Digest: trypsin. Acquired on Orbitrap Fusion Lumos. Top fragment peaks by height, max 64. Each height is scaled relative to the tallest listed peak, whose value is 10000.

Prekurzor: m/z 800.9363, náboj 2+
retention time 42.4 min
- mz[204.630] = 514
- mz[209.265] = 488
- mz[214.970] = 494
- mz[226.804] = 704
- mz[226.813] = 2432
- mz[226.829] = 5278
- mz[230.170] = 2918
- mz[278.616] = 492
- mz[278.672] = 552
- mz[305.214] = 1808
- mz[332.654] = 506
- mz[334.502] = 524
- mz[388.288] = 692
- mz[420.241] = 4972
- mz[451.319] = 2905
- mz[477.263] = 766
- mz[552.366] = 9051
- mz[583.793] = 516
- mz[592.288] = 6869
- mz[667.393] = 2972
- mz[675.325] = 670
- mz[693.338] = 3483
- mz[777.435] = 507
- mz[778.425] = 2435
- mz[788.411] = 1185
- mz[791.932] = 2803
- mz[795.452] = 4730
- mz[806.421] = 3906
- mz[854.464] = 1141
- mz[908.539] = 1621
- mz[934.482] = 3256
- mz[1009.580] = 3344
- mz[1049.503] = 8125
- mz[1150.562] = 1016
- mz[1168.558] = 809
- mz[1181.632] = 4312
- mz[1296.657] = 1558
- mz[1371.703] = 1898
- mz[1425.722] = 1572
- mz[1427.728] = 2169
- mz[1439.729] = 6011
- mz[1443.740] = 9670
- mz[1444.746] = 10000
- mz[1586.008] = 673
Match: [+304.2071]-DGDTIQDTK[+304.2071]
P(correct): 0.99
Mods: a TMTpro tag on the N-terminus and a TMTpro tag on K9
Calculated monoisotopic mass: 1599.8601 Da
Precursor mass error: -1.3 ppm
Cleavages seen: 8 of 8
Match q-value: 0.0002
Order not fixed by the main ion series: none
Peak assignments: 451.319 (y1), 552.366 (y2), 667.393 (y3), 795.452 (y4), 908.539 (y5), 1009.580 (y6), 1181.632 (y8), 420.241 (b1), 477.263 (b2), 592.288 (b3), 693.338 (b4), 806.421 (b5), 934.482 (b6), 1049.503 (b7), 1150.562 (b8), 777.435 (y4-H2O), 778.425 (y4-NH3), 675.325 (b4-H2O), 788.411 (b5-H2O), 791.932 (prec-H2O++), 305.214 (tag ion)